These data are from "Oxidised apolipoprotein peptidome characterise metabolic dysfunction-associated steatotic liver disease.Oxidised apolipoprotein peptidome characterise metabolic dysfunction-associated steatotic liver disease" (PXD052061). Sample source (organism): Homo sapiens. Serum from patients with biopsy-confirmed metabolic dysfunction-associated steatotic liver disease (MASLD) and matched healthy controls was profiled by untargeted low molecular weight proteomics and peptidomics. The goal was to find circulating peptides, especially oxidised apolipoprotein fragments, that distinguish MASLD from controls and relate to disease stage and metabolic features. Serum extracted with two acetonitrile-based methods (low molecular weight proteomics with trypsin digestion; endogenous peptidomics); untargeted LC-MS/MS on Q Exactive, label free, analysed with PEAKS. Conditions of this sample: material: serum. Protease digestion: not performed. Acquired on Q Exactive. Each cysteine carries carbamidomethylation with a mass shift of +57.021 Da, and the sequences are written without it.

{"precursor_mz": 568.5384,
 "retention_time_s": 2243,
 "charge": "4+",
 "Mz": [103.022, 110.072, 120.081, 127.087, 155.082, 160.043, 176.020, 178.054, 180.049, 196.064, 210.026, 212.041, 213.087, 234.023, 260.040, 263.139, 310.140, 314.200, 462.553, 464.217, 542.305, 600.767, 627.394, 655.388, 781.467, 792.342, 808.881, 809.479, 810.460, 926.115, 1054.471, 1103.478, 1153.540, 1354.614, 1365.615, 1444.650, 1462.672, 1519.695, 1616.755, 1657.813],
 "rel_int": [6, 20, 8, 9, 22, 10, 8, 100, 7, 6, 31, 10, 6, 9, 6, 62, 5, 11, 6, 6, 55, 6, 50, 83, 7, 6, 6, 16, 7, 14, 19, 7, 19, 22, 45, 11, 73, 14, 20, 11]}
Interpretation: SRQLGLPGPPDVPDHAAYHPF (0.90)
Modified residues: none
Calculated mass: 2270.1232 Da
Error: +0.5 ppm
Intensity explained: 63%
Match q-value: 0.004
Source protein: Inter-alpha-trypsin inhibitor heavy chain H4 (ITIH4, Q14624)
Position in protein: 667-687
Protein's organism: Homo sapiens
Neutral mass: 2270.124 Da
Order taken from the database: S1-G5, P10-D11, P13-H19, P20-F21
Fragment annotation: Imm-H at 110.072; Imm-F at 120.081; int(PG-CO) at 127.087; int(PG) at 155.082; int(PD) at 213.087; y2 at 263.139; int(PPD) at 310.140; b5 at 542.305; a6 at 627.394; b6 at 655.388; y15++ at 808.881; y9 at 1054.471; y10 at 1153.540; y12 at 1365.615; y13-H2O at 1444.650; y13 at 1462.672; y14 at 1519.695; y15 at 1616.755